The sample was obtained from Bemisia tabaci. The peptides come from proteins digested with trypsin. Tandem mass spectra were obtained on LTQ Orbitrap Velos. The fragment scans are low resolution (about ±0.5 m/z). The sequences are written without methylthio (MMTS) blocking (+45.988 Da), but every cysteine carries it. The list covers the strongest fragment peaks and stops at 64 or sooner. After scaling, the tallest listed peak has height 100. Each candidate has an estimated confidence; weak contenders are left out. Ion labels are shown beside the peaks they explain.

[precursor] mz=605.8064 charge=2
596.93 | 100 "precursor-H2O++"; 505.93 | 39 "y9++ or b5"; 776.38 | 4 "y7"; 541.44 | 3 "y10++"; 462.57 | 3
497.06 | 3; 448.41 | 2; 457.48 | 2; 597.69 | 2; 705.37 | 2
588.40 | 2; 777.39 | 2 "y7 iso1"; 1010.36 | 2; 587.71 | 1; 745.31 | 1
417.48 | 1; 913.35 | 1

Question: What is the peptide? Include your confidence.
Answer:
1. EAPHAQESLTK - secure

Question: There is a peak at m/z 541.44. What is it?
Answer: Ion y10++ is the peak at m/z 541.44: the last 10 residues (APHAQESLTK), charge 2+.